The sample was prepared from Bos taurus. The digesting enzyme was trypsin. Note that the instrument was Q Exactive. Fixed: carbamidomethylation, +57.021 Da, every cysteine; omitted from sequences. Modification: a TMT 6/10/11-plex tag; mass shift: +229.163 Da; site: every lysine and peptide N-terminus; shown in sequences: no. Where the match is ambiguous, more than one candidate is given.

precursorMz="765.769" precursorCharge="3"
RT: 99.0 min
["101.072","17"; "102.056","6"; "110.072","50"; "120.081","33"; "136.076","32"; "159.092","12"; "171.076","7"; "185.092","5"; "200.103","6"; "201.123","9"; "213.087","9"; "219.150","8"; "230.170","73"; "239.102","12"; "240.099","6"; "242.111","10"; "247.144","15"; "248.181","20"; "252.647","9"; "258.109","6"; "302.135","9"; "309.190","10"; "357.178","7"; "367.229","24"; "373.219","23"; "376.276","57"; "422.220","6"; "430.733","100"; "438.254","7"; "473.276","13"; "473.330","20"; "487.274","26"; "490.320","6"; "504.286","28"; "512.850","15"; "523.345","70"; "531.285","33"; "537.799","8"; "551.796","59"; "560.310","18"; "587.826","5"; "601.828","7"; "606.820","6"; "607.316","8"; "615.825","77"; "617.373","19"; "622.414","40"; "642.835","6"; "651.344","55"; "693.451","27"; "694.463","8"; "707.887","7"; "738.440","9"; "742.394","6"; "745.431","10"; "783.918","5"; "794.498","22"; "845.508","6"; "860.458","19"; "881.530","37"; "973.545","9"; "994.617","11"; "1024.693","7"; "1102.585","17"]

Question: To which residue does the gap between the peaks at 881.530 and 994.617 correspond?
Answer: The gap amounts to 113.087; the matching residue is leucine or isoleucine (L/I) at residue mass 113.084.

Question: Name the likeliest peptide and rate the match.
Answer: HHLQDLEQALSTAVFK
Confidence: almost certain, 99%

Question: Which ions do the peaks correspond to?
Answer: 430.733 (b5(2+)), 615.825 (b8(2+)), 230.170 (whole tag), 523.345 (y2), 551.796 (b7(2+)), 376.276 (y1), 651.344 (b9(2+)), 110.072 (imm H), 622.414 (y3), 881.530 (y6), 120.081 (imm F), 504.286 (b2), 693.451 (y4), 487.274 (b6(2+)), 367.229 (b1), 373.219 (b4(2+)), 794.498 (y5), 860.458 (b5), 617.373 (b3), 560.310 (y13(3+)), 1102.585 (b7), 101.072 (imm Q), 247.144 (int VF), 994.617 (y7), 309.190 (b3(2+)), 745.431 (b4), 201.123 (int LS), 973.545 (b6), 252.647 (b2(2+)), 219.150 (int VF-CO), 607.316 (b8-NH3(2+)), 357.178 (int LQD), 707.887 (b10(2+)), 200.103 (int QA), 642.835 (b9-NH3(2+)), 606.820 (b8-H2O(2+)), 102.056 (imm E), 258.109 (int EQ), 240.099 (int EQ-H2O), 422.220 (b5-NH3(2+)), 742.394 (b11-H2O(2+))